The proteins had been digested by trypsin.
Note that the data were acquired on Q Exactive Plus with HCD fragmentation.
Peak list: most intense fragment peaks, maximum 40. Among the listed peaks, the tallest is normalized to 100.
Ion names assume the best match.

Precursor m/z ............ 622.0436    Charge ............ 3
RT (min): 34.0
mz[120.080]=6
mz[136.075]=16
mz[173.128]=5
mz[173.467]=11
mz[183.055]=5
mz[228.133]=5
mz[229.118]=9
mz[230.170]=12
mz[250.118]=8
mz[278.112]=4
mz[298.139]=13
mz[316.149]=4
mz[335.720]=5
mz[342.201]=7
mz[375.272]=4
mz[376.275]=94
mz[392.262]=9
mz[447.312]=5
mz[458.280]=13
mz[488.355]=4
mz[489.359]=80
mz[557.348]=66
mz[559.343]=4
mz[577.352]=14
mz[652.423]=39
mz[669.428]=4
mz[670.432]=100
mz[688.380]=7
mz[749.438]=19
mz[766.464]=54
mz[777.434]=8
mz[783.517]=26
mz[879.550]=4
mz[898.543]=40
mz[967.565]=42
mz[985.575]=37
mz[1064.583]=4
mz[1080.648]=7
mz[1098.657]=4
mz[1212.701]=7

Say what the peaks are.
m/z 376.275: y1 +K[TMT6plex]
m/z 489.359: y2 +I
m/z 652.423: y3 +Y
m/z 766.464: y4 +N
m/z 879.550: y5 +L
m/z 458.280: b2 +[TMT6plex]-DI
m/z 557.348: b3 +V
m/z 670.432: b4 +I
m/z 783.517: b5 +L
m/z 898.543: b6 +D
m/z 985.575: b7 +S
m/z 1098.657: b8 +L
m/z 1212.701: b9 +N
m/z 749.438: y4-NH3
m/z 1064.583: y7-NH3
m/z 967.565: b7-H2O
m/z 1080.648: b8-H2O
m/z 228.133: int. LN
m/z 229.118: int. LD
m/z 250.118: int. NY-CO
m/z 278.112: int. NY
m/z 298.139: int. LDS-H2O
m/z 316.149: int. LDS
m/z 342.201: int. ILD
m/z 136.075: imm. Y
m/z 230.170: tag ion

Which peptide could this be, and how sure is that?
[TMT6plex]-DIVILDSLNYIK[TMT6plex]
Probability correct: 99%

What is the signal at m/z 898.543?
The peak at m/z 898.543 comes from b6, that is, the first 6 residues (DIVILD), charge 1+.

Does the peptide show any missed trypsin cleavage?
There are none.

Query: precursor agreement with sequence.
Expected m/z 622.0447; deviation -1.8 ppm.

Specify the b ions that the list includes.
b2, b3, b4, b5, b6, b7, b8 and b9.